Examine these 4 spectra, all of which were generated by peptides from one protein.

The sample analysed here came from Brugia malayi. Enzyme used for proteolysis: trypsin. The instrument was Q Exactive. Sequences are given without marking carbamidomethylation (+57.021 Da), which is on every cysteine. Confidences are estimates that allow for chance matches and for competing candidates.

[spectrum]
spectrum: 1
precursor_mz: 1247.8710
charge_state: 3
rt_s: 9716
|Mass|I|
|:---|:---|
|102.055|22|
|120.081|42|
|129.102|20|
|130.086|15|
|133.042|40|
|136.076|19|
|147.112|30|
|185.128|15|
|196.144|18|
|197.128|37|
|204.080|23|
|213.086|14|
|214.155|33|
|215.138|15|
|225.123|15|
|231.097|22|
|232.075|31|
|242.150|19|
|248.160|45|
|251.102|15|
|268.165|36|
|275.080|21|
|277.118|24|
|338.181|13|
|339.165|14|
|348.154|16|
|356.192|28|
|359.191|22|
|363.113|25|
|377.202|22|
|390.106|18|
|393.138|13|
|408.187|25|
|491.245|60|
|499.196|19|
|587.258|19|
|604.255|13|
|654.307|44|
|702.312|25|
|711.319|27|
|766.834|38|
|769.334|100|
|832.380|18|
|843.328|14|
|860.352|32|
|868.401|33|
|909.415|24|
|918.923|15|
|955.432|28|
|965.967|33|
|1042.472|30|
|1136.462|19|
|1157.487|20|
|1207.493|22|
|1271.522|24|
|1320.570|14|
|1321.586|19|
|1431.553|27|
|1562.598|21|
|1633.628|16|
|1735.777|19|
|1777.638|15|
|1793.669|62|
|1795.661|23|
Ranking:
1) QINCASGEFEALTELATICAMCNDSSVDYNETK | 99%
Assigned peaks:
- immonium E, 102.055
- immonium F, 120.081
- y1-18, 129.102
- y1-17, 130.086
- immonium C(cam), 133.042
- immonium Y, 136.076
- y1, 147.112
- internal AL, 185.128
- internal LT-18, 197.128
- internal CA-28, 204.080
- internal TE-18, 213.086
- a2, 214.155
- internal LT, 215.138
- b2-17, 225.123
- internal TE, 231.097
- internal CA, 232.075
- b2, 242.150
- y2, 248.160
- internal NC, 275.080
- internal EF, 277.118
- b3-18, 338.181
- b3-17, 339.165
- internal FEA, 348.154
- b3, 356.192
- y3-18, 359.191
- internal CAM, 363.113
- y3, 377.202
- internal CND, 390.106
- internal DYN, 393.138
- y4, 491.245
- b4-17, 499.196
- b5, 587.258
- y5, 654.307
- y6, 769.334
- b8-17, 843.328
- b8, 860.352
- y7, 868.401
- y8, 955.432
- y9, 1042.472
- b10, 1136.462
- y10, 1157.487
- b11, 1207.493
- y11, 1271.522
- b12, 1320.570
- y12, 1431.553
- y13, 1562.598
- y14, 1633.628
- y15, 1793.669

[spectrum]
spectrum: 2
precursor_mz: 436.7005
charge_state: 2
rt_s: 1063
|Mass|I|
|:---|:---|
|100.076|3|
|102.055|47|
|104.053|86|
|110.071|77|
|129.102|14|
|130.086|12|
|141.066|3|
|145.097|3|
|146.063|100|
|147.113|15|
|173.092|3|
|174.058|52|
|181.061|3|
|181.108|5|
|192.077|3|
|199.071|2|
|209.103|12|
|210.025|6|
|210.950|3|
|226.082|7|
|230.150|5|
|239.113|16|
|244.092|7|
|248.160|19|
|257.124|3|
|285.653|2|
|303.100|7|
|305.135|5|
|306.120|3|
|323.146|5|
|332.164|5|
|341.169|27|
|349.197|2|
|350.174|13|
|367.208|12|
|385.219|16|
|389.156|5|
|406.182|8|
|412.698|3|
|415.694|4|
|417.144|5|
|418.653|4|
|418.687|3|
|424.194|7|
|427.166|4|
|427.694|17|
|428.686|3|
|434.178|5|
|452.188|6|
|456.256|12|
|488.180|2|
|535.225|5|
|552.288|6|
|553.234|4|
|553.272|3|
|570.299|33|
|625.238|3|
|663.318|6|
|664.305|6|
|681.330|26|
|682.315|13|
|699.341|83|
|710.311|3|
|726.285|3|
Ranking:
1) [+42.0106]-MENAHTK | 99%
Assigned peaks:
- immonium E, 102.055
- immonium M, 104.053
- immonium H, 110.071
- y1-18, 129.102
- y1-17, 130.086
- a1, 146.063
- y1, 147.113
- b1, 174.058
- internal AH-28, 181.108
- internal AH, 209.103
- internal EN-18, 226.082
- y2-18, 230.150
- internal HT, 239.113
- internal EN, 244.092
- y2, 248.160
- y5^2, 285.653
- b2, 303.100
- internal NAH, 323.146
- y6-18^2, 341.169
- y6^2, 350.174
- y3-18, 367.208
- y3, 385.219
- b3, 417.144
- internal NAHT, 424.194
- parent-18^2, 427.694
- internal ENAH, 452.188
- y4, 456.256
- b4, 488.180
- y5-18, 552.288
- y5-17, 553.272
- y5, 570.299
- b5, 625.238
- y6-18, 681.330
- y6-17, 682.315
- y6, 699.341
- b6, 726.285

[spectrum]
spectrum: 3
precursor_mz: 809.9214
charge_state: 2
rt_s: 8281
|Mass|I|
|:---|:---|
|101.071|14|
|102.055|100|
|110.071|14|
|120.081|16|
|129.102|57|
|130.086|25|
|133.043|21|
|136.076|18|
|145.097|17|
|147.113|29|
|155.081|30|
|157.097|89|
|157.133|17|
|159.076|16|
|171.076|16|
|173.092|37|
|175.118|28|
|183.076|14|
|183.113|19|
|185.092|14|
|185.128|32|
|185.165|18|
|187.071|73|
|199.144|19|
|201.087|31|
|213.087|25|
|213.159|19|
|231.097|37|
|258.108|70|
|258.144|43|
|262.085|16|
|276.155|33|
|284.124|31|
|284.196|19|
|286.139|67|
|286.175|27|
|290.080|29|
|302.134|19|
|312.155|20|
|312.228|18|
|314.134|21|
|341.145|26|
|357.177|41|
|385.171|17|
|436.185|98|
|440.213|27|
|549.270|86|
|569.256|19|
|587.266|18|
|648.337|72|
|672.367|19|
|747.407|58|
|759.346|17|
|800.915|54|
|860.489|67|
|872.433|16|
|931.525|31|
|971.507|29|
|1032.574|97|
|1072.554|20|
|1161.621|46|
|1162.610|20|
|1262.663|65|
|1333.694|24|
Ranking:
1) VGEATETALVVLCEK | 99%
Assigned peaks:
- immonium E, 102.055
- a2, 129.102
- y1-17, 130.086
- immonium C(cam), 133.043
- internal AT-28, 145.097
- y1, 147.113
- internal AT-18, 155.081
- b2, 157.097
- internal AL-28, 157.133
- internal GE-28, 159.076
- internal AT, 173.092
- internal EA-18, 183.076
- internal AL, 185.128
- internal LV-28, 185.165
- internal GE, 187.071
- internal VV, 199.144
- internal EA, 201.087
- internal TE-18, 213.087
- internal LV, 213.159
- internal TE, 231.097
- internal GEA, 258.108
- a3, 258.144
- internal CE-28, 262.085
- y2, 276.155
- internal EAT-18, 284.124
- internal ALV, 284.196
- b3, 286.139
- internal TAL, 286.175
- internal CE, 290.080
- internal EAT, 302.134
- internal LVV, 312.228
- b4, 357.177
- y3, 436.185
- b5-18, 440.213
- y4, 549.270
- b6-18, 569.256
- b6, 587.266
- y5, 648.337
- y6, 747.407
- b8, 759.346
- parent-18^2, 800.915
- y7, 860.489
- b9, 872.433
- y8, 931.525
- b10, 971.507
- y9, 1032.574
- y10, 1161.621
- y11, 1262.663
- y12, 1333.694

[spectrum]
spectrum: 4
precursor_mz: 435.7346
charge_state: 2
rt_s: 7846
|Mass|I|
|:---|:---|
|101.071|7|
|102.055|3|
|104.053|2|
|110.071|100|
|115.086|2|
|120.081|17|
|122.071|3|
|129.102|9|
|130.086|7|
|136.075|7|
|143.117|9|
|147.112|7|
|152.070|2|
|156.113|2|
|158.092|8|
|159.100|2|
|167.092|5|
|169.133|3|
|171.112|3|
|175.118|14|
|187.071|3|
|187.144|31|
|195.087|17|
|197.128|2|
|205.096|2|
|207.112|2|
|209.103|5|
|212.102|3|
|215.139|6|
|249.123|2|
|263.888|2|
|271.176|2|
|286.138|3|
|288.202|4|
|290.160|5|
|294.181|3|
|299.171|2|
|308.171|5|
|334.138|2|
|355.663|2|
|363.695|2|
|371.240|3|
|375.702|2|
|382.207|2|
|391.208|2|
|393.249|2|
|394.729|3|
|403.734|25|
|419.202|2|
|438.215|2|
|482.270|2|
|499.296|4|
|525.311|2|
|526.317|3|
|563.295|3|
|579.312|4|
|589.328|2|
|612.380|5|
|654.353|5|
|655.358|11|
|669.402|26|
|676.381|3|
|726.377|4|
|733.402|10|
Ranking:
1) HGIQM[+15.9949]IR | 99%
Assigned peaks:
- immonium Q, 101.071
- immonium M, 104.053
- immonium H, 110.071
- internal GI-28, 143.117
- y1-17, 158.092
- a2, 167.092
- internal GI, 171.112
- y1, 175.118
- b2, 195.087
- y2-17, 271.176
- y2, 288.202
- b3-18, 290.160
- internal GIQ, 299.171
- b3, 308.171
- y3-64, 371.240
- parent-64^2, 403.734
- b4-17, 419.202
- y4-64, 499.296
- y4, 563.295
- y5-64, 612.380
- y6-64, 669.402
- y5, 676.381
- y6, 733.402

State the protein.
Calcium-transporting ATPase (bma-sca-1, A0A0I9R347).

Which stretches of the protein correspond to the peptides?
MENAHTK (1-7), HGIQMIR (138-144), QINCASGEFEALTELATICAMCNDSSVDYNETK (404-436), VGEATETALVVLCEK (442-456).

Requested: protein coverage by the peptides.
62/1065 residues (6%).